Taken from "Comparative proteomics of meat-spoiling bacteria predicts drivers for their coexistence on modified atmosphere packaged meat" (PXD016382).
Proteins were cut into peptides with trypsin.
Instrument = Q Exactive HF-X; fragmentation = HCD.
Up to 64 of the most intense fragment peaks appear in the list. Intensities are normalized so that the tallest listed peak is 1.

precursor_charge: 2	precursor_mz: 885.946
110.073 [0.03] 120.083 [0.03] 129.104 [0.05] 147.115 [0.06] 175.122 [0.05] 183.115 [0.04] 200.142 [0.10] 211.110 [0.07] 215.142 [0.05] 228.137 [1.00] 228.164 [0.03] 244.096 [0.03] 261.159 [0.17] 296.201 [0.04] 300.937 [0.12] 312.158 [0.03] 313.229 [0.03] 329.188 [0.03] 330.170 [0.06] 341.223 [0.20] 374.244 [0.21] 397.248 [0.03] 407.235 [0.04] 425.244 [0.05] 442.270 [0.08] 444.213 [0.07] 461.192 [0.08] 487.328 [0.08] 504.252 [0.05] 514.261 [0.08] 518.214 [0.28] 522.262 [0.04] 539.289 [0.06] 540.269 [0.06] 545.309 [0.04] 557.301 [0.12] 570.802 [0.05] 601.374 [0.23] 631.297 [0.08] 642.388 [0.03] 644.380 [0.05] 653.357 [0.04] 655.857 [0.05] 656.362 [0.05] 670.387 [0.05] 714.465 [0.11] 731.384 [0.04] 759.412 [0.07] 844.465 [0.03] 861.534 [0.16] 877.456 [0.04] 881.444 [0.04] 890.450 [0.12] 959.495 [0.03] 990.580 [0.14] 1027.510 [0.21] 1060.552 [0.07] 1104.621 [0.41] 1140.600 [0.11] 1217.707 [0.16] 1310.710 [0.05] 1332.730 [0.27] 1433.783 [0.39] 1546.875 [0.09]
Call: C(+39.99)GFLGLLHMDVIQER
Assignment confidence: 70%
Alternative assignments: other [30%]
Peak identities: 518.214 b5, 1027.510 y8, 341.223 internal VIQ, 890.450 y7, 1140.600 y9, 514.261 y8^2, 461.192 b4, 631.297 b6, 759.412 y6, 656.362 y11^2 M+1, 570.802 y9^2, 655.857 y11^2, 644.380 y5, 1310.710 y11, 175.122 y1, 881.444 b8, 545.309 y4, 110.073 imm. H, 120.083 imm. F